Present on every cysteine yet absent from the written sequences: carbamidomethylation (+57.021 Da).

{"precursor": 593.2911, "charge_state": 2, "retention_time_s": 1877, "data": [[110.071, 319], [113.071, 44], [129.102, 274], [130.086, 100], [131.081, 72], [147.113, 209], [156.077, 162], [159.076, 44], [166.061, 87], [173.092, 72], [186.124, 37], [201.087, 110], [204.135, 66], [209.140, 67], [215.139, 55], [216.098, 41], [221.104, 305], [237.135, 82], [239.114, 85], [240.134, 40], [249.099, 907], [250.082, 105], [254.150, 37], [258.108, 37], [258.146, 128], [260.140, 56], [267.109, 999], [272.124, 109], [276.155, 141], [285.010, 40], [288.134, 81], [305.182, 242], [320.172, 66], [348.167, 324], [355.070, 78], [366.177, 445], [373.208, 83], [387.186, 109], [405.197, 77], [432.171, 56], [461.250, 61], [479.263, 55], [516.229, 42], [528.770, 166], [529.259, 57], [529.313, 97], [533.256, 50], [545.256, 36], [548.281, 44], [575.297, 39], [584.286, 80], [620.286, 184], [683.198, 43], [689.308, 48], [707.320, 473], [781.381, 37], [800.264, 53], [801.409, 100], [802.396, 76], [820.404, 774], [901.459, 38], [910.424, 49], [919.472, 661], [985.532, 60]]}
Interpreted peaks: 110.071: imm. H; 129.102: y1-H2O; 130.086: y1-NH3; 147.113: y1; 209.140: internal HV-CO; 216.098: internal SQ; 237.135: internal HV; 239.114: a2; 249.099: b2-H2O; 258.108: internal QE; 258.146: y2-H2O; 267.109: b2; 276.155: y2; 348.167: b3-H2O; 366.177: b3; 387.186: y3-H2O; 405.197: y3; 432.171: internal SSQE; 461.250: b4-H2O; 479.263: b4; 516.229: y4-NH3; 528.770: y9^2+; 533.256: y4; 548.281: b5-H2O; 584.286: precursor-H2O^2+; 620.286: y5; 689.308: y6-H2O; 707.320: y6; 781.381: b7; 802.396: y7-H2O; 820.404: y7; 901.459: y8-H2O; 910.424: b8; 919.472: y8
Potential peptides:
  EHVLSSQEEK | secure
Elemental formula: C49H80N14O20
Calculated monoisotopic mass: 1184.5673 Da
Error: +0.3 ppm
Bond coverage: 9 of 9
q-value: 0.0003
Neutral mass: 1184.568 Da
Order not shown by the fragments: none

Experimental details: The proteins were cleaved with trypsin. Spectra were recorded on Orbitrap Exploris 480 using HCD fragmentation.